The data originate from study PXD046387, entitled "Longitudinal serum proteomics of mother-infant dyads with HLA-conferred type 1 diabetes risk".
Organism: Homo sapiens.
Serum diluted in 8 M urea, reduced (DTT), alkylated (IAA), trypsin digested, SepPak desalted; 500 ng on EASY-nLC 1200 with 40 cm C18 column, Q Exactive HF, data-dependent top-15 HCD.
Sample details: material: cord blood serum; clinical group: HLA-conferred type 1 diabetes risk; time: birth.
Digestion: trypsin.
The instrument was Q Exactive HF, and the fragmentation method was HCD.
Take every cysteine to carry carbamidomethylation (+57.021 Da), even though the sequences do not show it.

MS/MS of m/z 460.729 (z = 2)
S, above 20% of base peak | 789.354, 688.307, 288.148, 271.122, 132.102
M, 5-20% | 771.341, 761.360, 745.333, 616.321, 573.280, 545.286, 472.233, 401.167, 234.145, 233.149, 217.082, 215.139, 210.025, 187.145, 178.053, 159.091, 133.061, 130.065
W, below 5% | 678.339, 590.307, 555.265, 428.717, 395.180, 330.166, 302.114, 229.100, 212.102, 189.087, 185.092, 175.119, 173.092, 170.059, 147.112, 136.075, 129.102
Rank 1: MRPSTDTI
Confidence: very high
Also possible: none in contention
Formula: C37H65N11O14S
Theoretical neutral mass: 919.4433 Da
Bonds covered: 5 of 7
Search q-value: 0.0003
Cleavage: one end was not made by the enzyme
Order taken from the database: M1-R2, P3-S4
Fragment matches:
132.102	y1
185.092	int(PS)
189.087	int(ST)
215.139	y2-H2O
217.082	int(TD)
233.149	y2
271.122	b2-NH3
288.148	b2
330.166	y3-H2O
395.180	b7^2+
401.167	int(PSTD)
472.233	b4
545.286	a5
555.265	b5-H2O
573.280	b5
688.307	b6
761.360	a7
771.341	b7-H2O
789.354	b7